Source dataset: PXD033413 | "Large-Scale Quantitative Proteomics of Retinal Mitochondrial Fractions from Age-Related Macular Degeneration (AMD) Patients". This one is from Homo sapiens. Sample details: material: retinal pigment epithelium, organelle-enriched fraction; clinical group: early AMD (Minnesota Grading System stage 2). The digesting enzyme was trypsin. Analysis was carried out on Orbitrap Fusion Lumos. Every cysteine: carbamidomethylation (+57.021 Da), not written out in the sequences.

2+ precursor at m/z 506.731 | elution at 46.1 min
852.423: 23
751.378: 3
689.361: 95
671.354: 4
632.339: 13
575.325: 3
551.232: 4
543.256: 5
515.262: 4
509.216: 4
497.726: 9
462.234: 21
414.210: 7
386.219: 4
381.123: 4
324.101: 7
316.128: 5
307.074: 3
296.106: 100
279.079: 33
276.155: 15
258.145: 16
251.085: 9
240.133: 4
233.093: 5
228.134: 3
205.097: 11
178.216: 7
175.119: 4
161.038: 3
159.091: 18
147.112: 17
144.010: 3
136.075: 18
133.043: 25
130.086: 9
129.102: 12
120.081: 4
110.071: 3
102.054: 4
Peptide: CYGGLWEK [0.99]
Formula: C46H65N11O13S; Backbone bonds with an ion: 6 of 7; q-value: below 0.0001; Protein: Inositol polyphosphate 5-phosphatase K (INPP5K, Q9BT40); Location: 213-220; Species: Homo sapiens
Labelled peaks: immonium E = 102.054, y1-H2O = 129.102, y1-NH3 = 130.086, a1 = 133.043, immonium Y = 136.075, y1 = 147.112, immonium W = 159.091, GGL internal = 228.134, y2-H2O = 258.145, y2 = 276.155, a2 = 296.106, WE internal = 316.128, b2 = 324.101, b3 = 381.123, GGLW internal = 414.210, y3 = 462.234, precursor-H2O^2+ = 497.726, b5 = 551.232, y5 = 632.339, y6-H2O = 671.354, y6 = 689.361, y7 = 852.423